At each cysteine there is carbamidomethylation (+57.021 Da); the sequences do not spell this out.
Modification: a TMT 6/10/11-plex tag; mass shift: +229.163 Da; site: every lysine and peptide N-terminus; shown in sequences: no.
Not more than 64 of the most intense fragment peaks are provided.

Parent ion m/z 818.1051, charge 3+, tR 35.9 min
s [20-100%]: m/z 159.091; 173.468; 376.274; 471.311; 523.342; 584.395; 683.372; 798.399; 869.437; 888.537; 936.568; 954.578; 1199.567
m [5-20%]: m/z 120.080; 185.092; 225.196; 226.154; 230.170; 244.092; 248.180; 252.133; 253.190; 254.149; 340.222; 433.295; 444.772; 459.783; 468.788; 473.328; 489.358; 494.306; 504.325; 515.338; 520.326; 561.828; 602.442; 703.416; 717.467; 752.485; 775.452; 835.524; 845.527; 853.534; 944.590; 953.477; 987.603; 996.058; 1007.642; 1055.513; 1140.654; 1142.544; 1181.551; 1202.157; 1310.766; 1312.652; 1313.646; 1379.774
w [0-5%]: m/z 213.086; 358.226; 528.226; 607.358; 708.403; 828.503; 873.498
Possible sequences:
* QLIPATTWLGSWAN(deam)CFK, probability 99%
Calculated monoisotopic mass: 2451.3026 Da | Precursor mass error: -3.7 ppm | Intensity explained: 64% | Cleavages seen: 15 of 16 | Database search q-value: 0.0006 | Source protein: Putative transporter protein (CTHT_0019260, G0S312) | Location: 397-413 | Protein's organism: Chaetomium thermophilum | Residues the ladder does not order: P4-A5
Marked peaks:
m/z 120.080: Imm-F
m/z 159.091: Imm-W
m/z 230.170: tag ion
m/z 358.226: b1
m/z 376.274: y1
m/z 471.311: b2
m/z 523.342: y2
m/z 584.395: b3
m/z 683.372: y3
m/z 752.485: b5
m/z 798.399: y4
m/z 835.524: b6-H2O
m/z 853.534: b6
m/z 869.437: y5
m/z 936.568: b7-H2O
m/z 954.578: b7
m/z 1055.513: y6
m/z 1140.654: b8
m/z 1142.544: y7
m/z 1181.551: y8-H2O
m/z 1199.567: y8
m/z 1310.766: b10
m/z 1312.652: y9
m/z 1313.646: y9 iso1
m/z 1379.774: b11-H2O

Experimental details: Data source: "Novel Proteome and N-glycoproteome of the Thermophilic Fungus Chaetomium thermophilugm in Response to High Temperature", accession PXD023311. Material from Thermochaetoides thermophila was analysed. Conditions of this sample: strain: CGMCC 3.17990; material: mycelium; medium: CCM medium; time: 3 days growth; temperature: 30, 50 and 55 °C mixed in one TMT set; fraction: 11. The proteins underwent trypsin digestion. Run on Q Exactive Plus, fragmented with HCD.